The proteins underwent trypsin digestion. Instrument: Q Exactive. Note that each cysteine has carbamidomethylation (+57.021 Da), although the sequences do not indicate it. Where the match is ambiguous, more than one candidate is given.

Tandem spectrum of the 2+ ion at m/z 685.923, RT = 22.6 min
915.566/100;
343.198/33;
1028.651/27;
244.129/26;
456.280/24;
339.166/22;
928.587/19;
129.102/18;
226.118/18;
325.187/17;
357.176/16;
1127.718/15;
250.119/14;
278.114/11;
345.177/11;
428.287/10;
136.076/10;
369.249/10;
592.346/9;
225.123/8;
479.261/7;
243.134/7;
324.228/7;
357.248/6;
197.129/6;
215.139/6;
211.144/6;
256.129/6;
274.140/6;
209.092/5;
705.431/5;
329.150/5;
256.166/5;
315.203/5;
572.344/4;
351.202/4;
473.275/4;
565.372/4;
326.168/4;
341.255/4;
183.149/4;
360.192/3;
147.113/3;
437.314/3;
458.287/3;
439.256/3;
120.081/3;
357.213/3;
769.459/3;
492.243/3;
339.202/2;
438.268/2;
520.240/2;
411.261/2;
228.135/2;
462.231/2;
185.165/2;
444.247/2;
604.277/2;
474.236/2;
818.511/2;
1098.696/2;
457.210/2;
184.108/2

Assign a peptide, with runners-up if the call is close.
DKVIPLIIQGFK (prob. 99%)

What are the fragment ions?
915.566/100 [y_8];
343.198/33 [b_3];
1028.651/27 [y_9];
244.129/26 [b_2];
456.280/24 [b_4];
339.166/22 [?];
928.587/19 [?];
129.102/18 [y_1-H2O];
226.118/18 [b_2-H2O];
325.187/17 [b_3-H2O];
357.176/16 [?];
1127.718/15 [y_10];
250.119/14 [?];
278.114/11 [?];
345.177/11 [?];
428.287/10 [a_4];
136.076/10 [?];
369.249/10 [?];
592.346/9 [y_5];
225.123/8 [?];
479.261/7 [y_4];
243.134/7 [?];
324.228/7 [IPL internal];
357.248/6 [?];
197.129/6 [?];
215.139/6 [?];
211.144/6 [IP internal];
256.129/6 [?];
274.140/6 [?];
209.092/5 [?];
705.431/5 [y_6];
329.150/5 [?];
256.166/5 [?];
315.203/5 [a_3];
572.344/4 [?];
351.202/4 [y_3];
473.275/4 [?];
565.372/4 [PLIIQ internal];
326.168/4 [b_3-NH3];
341.255/4 [KVI internal];
183.149/4 [IP-CO internal];
360.192/3 [?];
147.113/3 [y_1];
437.314/3 [IPLI internal];
458.287/3 [y_8++];
439.256/3 [b_4-NH3];
120.081/3 [Imm-F];
357.213/3 [?];
769.459/3 [?];
492.243/3 [?];
339.202/2 [?];
438.268/2 [b_4-H2O];
520.240/2 [?];
411.261/2 [?];
228.135/2 [?];
462.231/2 [y_4-NH3];
185.165/2 [?];
444.247/2 [?];
604.277/2 [?];
474.236/2 [?];
818.511/2 [y_7];
1098.696/2 [?];
457.210/2 [?];
184.108/2 [?]

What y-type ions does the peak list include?
y1, y3, y4, y5, y6, y7, y8, y9 and y10.

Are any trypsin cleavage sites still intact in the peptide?
n = 1; after K2.

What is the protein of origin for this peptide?
Selenide, water dikinase 1 (Sephs1, Q8BH69), residues 138 to 149.

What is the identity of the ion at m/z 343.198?
m/z 343.198: b_3, the first 3 residues (DKV), charge 1+.